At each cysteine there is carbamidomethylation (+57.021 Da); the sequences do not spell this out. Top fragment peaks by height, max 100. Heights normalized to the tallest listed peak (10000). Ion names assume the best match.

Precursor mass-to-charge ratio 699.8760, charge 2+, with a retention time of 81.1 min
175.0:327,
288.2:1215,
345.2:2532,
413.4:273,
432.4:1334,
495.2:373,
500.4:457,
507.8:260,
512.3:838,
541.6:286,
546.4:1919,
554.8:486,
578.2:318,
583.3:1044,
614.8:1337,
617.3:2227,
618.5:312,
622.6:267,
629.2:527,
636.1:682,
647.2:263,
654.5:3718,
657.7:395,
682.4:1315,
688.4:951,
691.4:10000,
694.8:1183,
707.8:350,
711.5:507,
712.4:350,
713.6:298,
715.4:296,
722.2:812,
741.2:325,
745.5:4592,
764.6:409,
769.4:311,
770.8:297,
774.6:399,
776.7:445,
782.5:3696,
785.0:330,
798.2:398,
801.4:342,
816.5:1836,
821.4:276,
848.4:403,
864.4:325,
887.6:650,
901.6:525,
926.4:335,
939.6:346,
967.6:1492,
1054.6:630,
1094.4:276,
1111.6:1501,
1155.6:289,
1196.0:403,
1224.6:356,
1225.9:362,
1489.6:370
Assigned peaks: 691.4 is p-H2O++ | 745.5 is y8 | 654.5 is b7 | 782.5 is b9 | 345.2 is y3 | 617.3 is y6 | 546.4 is y5 | 816.5 is y9 | 1111.6 is b13 | 967.6 is b11 | 614.8 is y13++ | 432.4 is y4 | 288.2 is y2 | 583.3 is b6 | 688.4 is y7 | 512.3 is b5 | 887.6 is y10 | 1054.6 is b12 | 711.5 is b8 | 764.6 is b9-H2O | 1224.6 is b14 | 939.6 is a11 | 618.5 is y6 isotope | 413.4 is b4
Peptide call: VALEVAAGAANSGLR (confidence 99%)
Modified residues: none; Monoisotopic mass: 1397.7627 Da; Error: -18.0 ppm; Backbone bonds with an ion: 12 of 14; Measured neutral mass: 1397.737 Da

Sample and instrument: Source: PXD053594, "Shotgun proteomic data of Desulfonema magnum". The sample analysed here came from Desulfonema magnum str. Montpellier. Conditions of this sample: material: cells; medium: succinate; extract: whole-cell lysate, in-solution tryptic digest (shotgun). The proteins were cleaved with trypsin. Which instrument? Bruker Daltonics amaZon series. Fragment tolerance: 0.5 m/z.